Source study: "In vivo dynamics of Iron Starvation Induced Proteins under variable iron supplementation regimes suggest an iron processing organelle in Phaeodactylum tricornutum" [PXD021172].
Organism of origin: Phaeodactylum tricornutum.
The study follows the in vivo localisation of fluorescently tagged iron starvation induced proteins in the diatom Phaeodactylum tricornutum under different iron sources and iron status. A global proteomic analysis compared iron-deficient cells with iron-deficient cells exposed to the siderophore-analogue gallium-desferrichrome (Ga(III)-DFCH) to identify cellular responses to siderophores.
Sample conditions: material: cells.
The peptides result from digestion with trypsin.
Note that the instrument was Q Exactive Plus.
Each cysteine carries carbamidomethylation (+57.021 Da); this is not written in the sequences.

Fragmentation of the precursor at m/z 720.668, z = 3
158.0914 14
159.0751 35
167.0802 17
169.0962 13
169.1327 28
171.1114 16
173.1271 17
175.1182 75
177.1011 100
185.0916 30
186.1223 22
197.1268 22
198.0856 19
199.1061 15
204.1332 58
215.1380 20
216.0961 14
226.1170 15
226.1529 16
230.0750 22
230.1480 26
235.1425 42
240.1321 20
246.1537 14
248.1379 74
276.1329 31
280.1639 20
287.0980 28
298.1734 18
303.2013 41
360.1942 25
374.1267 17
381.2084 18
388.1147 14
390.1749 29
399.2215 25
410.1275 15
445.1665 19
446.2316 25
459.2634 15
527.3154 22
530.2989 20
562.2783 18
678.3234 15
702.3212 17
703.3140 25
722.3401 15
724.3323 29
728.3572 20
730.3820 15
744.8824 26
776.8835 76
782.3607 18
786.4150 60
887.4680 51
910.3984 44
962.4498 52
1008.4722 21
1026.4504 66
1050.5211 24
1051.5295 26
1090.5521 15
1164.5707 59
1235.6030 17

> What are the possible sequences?
ASGNDYPSLTKPM[+15.9949]GYSGDVGK
ID confidence: 99%

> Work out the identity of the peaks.
776.8835: y15++; 1026.4504: y10+; 204.1332: y2+; 962.4498: y10-CH4SO+; 303.2013: y3+; 159.0751: b2+; 287.0980: int. GND; 744.8824: y15-CH4SO++; 399.2215: int. PSLT; 186.1223: y2-H2O+; 527.3154: int. PSLTK; 728.3572: y14++; 280.1639: int. PSL-H2O; 445.1665: b5+; 198.0856: b3-H2O+; 298.1734: int. PSL; 782.3607: y8+; 562.2783: y6+; 374.1267: int. SGND; 1090.5521: y11-CH4SO+; 216.0961: b3+

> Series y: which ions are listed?
y2, y3, y6, y8, y10, y14 and y15.

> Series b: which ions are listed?
b2, b3 and b5.

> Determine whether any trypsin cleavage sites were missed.
Zero.